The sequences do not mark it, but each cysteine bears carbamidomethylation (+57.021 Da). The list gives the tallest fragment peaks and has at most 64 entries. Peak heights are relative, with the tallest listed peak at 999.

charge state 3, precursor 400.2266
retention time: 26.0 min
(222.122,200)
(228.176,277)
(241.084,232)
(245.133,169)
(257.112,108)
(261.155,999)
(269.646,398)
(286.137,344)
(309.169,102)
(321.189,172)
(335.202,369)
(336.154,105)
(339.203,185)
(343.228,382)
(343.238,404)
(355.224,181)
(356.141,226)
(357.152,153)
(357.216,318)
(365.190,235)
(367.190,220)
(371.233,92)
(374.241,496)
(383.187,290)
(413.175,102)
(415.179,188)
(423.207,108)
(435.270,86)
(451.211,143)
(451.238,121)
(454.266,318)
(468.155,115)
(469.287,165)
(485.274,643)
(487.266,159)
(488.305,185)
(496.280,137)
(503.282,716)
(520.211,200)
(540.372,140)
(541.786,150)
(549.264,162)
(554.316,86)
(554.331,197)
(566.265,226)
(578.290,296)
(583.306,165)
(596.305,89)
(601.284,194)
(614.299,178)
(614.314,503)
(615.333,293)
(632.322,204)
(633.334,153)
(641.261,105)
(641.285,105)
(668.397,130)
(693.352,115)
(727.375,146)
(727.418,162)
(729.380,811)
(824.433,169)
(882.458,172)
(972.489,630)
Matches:
#1 VKEIPEELGGK (prob. 99%)
Error: -2.1 ppm | Bond coverage: 6 of 10 | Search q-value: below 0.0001 | Protein match: TonB-linked outer membrane protein, SusC/RagA family (SAMN05444388_10228, A0A1M5IBV6) | Residues: 772-782 | Stretches of unproven order: V1-E3, G9-K11
Matched peaks:
(222.122,200) = none
(228.176,277) = none
(241.084,232) = none
(245.133,169) = none
(257.112,108) = none
(261.155,999) = y3
(269.646,398) = none
(286.137,344) = none
(309.169,102) = none
(321.189,172) = none
(335.202,369) = none
(336.154,105) = none
(339.203,185) = b3-H2O
(343.228,382) = none
(343.238,404) = none
(355.224,181) = none
(356.141,226) = none
(357.152,153) = none
(357.216,318) = b3
(365.190,235) = y7^2
(367.190,220) = none
(371.233,92) = none
(374.241,496) = y4
(383.187,290) = none
(413.175,102) = none
(415.179,188) = none
(423.207,108) = none
(435.270,86) = none
(451.211,143) = none
(451.238,121) = none
(454.266,318) = none
(468.155,115) = none
(469.287,165) = none
(485.274,643) = y5-H2O
(487.266,159) = none
(488.305,185) = none
(496.280,137) = none
(503.282,716) = y5
(520.211,200) = none
(540.372,140) = none
(541.786,150) = y10-NH3^2
(549.264,162) = none
(554.316,86) = none
(554.331,197) = none
(566.265,226) = none
(578.290,296) = none
(583.306,165) = none
(596.305,89) = none
(601.284,194) = none
(614.299,178) = none
(614.314,503) = y6-H2O
(615.333,293) = none
(632.322,204) = y6
(633.334,153) = none
(641.261,105) = none
(641.285,105) = none
(668.397,130) = none
(693.352,115) = none
(727.375,146) = none
(727.418,162) = none
(729.380,811) = y7
(824.433,169) = none
(882.458,172) = none
(972.489,630) = none

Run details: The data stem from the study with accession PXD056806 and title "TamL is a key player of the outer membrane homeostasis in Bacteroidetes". The specimen is from Flavobacterium johnsoniae. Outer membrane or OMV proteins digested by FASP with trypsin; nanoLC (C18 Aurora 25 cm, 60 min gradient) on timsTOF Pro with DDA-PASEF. The sample: medium: CYE medium. Peptides were generated by digestion with trypsin. For these measurements the instrument was timsTOF Pro.